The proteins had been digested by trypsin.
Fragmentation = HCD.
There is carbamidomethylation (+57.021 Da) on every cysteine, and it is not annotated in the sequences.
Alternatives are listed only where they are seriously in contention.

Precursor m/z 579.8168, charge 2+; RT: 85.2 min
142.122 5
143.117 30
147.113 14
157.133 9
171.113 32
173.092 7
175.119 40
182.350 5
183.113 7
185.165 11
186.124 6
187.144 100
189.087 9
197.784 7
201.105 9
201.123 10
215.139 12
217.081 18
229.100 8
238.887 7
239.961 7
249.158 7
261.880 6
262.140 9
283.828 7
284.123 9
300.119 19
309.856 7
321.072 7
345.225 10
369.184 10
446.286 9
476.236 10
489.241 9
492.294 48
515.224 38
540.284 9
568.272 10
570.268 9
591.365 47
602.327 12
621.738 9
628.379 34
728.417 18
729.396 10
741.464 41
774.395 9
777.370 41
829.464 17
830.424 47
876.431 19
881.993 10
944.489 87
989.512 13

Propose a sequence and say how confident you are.
TIDTHVFGLR, 99%

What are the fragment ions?
175.119 y1 | 187.144 a2 | 215.139 b2 | 345.225 y3 | 492.294 y4 | 568.272 b5 | 591.365 y5 | 728.417 y6 | 829.464 y7 | 944.489 y8

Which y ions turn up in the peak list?
y1, y3, y4, y5, y6, y7 and y8.

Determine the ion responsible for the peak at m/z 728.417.
The ion y6 gives the peak at m/z 728.417; it corresponds to the last 6 residues (HVFGLR), charge 1+.